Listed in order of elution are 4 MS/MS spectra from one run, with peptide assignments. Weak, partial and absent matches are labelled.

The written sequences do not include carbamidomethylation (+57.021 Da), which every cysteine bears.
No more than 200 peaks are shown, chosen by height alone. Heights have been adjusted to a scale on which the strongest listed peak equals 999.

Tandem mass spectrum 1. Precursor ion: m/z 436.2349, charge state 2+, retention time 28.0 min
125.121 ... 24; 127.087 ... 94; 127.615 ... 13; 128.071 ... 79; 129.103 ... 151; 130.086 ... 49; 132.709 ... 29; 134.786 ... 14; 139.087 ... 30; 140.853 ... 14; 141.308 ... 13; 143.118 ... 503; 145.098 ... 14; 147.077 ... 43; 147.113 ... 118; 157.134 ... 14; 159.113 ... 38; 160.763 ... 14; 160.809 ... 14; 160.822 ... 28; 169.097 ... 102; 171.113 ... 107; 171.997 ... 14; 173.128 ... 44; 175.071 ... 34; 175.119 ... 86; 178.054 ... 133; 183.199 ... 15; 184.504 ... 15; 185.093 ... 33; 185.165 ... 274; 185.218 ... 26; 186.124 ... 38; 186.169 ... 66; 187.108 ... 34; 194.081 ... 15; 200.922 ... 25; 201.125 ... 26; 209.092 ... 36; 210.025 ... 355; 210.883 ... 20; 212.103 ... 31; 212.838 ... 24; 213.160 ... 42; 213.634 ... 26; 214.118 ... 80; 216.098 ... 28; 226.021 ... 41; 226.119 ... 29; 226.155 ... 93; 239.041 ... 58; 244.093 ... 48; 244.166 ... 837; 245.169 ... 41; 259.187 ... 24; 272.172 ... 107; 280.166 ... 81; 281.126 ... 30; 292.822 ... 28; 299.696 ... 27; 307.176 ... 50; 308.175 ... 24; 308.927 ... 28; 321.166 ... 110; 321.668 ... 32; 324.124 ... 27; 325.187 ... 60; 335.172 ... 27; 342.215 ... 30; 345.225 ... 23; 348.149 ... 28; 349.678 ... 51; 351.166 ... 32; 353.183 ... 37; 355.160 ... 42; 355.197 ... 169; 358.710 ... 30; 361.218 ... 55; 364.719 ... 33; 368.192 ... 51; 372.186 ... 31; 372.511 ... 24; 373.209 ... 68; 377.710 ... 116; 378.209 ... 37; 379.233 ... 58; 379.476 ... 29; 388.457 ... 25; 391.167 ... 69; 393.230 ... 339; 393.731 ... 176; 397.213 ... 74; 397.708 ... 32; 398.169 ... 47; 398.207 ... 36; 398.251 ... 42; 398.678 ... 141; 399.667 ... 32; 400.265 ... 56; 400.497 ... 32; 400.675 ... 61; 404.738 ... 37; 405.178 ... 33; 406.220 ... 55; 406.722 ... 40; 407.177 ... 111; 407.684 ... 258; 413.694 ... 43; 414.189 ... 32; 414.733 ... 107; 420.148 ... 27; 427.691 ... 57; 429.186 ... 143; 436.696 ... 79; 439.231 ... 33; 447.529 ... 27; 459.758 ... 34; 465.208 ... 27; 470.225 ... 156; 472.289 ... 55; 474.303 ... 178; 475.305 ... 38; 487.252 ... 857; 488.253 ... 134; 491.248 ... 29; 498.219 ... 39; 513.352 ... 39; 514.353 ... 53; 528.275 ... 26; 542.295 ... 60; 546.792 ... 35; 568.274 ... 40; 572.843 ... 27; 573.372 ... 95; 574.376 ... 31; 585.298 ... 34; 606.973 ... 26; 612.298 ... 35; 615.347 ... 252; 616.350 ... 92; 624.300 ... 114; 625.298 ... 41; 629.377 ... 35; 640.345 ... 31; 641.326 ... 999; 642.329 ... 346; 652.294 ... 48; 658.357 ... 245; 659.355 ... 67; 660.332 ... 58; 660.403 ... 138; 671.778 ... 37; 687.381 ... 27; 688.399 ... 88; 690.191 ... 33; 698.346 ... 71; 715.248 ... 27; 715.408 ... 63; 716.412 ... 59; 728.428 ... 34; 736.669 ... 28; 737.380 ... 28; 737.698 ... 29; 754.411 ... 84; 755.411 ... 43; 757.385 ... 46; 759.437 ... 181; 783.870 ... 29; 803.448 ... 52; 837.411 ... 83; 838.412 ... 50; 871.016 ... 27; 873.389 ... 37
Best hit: unassigned

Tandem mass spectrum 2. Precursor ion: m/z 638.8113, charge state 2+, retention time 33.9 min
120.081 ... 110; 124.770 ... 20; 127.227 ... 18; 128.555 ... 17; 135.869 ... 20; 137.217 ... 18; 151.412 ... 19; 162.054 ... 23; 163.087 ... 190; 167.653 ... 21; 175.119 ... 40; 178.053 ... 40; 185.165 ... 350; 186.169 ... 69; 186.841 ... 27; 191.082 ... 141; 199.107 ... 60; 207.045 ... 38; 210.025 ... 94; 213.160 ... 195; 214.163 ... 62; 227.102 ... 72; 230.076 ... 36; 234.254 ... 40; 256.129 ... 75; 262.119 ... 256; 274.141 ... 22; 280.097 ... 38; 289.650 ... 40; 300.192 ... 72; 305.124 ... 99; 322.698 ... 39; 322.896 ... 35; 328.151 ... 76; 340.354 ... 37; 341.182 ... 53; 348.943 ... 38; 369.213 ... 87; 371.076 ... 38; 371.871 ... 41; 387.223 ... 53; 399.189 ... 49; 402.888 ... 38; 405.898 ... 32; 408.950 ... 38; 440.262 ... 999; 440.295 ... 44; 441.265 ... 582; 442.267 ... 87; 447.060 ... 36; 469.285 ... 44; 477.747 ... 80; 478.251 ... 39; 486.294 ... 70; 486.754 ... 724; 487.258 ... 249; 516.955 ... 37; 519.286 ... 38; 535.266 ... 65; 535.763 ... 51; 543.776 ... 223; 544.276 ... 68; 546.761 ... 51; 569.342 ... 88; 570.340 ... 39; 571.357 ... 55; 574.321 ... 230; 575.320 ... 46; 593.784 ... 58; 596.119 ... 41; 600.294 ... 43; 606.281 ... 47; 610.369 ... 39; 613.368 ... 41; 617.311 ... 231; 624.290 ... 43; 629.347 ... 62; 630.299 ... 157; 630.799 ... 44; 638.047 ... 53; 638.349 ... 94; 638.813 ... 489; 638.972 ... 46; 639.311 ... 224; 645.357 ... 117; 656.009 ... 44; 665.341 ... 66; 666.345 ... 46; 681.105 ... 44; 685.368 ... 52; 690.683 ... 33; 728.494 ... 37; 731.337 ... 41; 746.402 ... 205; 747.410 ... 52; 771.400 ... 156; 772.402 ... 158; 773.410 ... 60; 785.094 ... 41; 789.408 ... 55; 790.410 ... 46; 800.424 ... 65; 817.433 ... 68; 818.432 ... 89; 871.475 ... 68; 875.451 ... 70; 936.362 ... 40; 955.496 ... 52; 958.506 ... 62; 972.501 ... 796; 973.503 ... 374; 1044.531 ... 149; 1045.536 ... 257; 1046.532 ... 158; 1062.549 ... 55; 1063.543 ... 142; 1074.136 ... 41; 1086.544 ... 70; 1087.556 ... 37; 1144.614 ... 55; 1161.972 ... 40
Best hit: no confident match

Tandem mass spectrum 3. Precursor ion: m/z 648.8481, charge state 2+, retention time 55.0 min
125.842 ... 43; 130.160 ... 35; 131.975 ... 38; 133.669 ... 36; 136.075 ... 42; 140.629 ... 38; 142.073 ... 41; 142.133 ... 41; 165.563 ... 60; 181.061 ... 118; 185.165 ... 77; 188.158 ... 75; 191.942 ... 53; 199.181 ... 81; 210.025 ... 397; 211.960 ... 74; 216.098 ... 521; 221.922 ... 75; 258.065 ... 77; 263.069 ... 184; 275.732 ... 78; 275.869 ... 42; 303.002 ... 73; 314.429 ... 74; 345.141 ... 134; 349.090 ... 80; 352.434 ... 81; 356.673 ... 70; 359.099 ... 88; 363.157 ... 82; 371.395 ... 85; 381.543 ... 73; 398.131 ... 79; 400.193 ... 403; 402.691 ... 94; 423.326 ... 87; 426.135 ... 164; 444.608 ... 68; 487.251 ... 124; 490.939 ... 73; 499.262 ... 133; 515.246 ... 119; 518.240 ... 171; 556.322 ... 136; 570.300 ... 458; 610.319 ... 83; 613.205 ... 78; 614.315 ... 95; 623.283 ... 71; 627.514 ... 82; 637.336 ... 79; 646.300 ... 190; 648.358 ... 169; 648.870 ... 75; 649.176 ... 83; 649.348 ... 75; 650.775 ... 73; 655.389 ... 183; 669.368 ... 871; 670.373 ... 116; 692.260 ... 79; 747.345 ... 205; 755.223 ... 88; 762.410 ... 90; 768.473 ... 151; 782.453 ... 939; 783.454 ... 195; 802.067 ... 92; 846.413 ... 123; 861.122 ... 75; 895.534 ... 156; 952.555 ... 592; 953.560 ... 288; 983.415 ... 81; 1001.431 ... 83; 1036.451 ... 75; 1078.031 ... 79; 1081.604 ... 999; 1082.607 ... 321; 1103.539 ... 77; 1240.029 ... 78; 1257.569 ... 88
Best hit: unassigned

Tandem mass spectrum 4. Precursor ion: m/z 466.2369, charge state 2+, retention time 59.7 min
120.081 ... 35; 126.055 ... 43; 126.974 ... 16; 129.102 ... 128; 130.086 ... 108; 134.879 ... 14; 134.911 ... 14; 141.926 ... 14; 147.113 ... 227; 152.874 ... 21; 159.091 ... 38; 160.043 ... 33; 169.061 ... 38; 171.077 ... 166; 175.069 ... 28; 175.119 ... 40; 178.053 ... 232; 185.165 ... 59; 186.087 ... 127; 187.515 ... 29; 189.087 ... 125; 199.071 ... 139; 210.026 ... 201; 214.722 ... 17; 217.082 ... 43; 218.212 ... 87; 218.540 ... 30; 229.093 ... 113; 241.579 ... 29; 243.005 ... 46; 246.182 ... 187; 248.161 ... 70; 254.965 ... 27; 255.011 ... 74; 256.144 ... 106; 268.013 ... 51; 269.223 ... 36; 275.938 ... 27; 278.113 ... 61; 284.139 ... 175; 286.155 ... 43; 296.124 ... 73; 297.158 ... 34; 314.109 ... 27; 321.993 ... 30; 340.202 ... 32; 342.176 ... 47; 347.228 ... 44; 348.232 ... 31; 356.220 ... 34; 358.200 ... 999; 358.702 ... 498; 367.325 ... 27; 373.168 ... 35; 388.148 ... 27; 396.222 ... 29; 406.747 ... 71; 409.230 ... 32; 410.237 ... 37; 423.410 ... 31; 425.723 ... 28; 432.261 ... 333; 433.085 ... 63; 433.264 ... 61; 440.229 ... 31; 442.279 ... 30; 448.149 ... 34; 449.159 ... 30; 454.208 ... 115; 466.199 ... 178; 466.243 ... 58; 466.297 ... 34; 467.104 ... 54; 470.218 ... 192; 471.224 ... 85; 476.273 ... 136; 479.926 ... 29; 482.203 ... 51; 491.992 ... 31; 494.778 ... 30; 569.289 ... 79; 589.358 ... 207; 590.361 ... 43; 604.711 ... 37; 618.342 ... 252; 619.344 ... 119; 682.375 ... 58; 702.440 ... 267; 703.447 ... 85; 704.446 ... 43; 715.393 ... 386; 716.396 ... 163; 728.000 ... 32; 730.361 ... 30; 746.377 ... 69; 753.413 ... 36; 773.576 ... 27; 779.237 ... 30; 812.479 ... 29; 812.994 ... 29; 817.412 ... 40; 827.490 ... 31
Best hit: ESPWWVK (good)
Chemical formula: C46H62N10O11 | Share of listed intensity explained: 48% | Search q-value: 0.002 | From protein: Reductive dehalogenase (CVH13_01062, A0A2J1DWK1) | Stretches of unproven order: E1-S2
Fragment assignments: y1-H2O at 129.102, y1-NH3 at 130.086, y1 at 147.113, imm W at 159.091, a2 at 189.087, b2-H2O at 199.071, b2 at 217.082, y2 at 246.182, b3-H2O at 296.124, y5^2 at 358.200, y5^2 M+1 at 358.702, y3 at 432.261, y3 M+1 at 433.264, internal PWW at 470.218, internal PWW M+1 at 471.224, b4-H2O at 482.203, internal PWWV at 569.289, y4 at 618.342, y4 M+1 at 619.344, y5 at 715.393, y5 M+1 at 716.396

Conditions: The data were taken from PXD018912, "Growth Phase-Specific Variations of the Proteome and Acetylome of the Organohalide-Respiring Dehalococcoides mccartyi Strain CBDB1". Material from Dehalococcoides mccartyi CBDB1 was analysed. Experimental condition: strain: CBDB1; material: cells; medium: carbonate-buffered synthetic medium with acetate, hydrogen and 1,2,3-trichlorobenzene. Protease for the digest: trypsin.